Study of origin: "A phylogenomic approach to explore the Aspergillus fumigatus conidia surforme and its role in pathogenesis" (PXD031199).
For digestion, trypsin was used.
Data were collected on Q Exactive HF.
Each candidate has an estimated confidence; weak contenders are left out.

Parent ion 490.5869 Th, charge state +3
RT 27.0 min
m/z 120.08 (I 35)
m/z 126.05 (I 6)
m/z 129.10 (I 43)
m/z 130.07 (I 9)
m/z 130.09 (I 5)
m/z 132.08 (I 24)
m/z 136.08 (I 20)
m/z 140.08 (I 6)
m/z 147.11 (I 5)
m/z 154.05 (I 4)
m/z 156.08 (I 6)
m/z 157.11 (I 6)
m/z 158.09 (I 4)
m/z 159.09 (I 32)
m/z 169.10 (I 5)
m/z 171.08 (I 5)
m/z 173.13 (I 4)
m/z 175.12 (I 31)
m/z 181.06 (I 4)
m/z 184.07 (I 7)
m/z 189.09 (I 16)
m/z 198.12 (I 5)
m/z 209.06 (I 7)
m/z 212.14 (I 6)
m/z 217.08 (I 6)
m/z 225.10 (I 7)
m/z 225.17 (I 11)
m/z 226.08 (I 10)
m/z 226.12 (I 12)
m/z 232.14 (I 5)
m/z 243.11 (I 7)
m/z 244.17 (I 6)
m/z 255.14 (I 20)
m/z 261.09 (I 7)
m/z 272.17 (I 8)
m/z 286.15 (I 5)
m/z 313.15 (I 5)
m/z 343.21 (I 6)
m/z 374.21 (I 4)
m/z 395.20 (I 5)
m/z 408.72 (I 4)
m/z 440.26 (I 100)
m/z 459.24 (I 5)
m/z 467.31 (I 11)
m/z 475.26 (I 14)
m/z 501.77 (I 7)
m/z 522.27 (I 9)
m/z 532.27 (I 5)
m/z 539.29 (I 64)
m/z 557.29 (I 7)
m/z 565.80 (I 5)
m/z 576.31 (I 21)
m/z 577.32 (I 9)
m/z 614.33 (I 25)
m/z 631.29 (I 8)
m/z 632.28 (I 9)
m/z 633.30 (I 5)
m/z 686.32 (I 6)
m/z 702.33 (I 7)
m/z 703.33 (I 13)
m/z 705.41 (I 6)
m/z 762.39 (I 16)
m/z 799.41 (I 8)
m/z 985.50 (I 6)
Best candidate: NQPQSVLNERER
Estimated probability: 0.90
Elemental formula: C59H100N22O22
Theoretical neutral mass: 1468.7383 Da
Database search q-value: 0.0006
Order not shown by the fragments: N1-Q2, S5-V6, L7-E11
Fragment ions:
y(1): 175.12
y(10)^2: 614.33
b(2)-NH3: 226.08
y(6)-NH3: 799.41
y(8)^2: 501.77
b(2): 243.11
b(2)-H2O: 225.10
y(9)-NH3^2: 557.29
y(8)-NH3: 985.50
y(5)-NH3: 686.32
y(1)-H2O: 157.11
y(2)-H2O: 286.15
y(9)^2: 565.80
y(6)^2: 408.72
y(1)-NH3: 158.09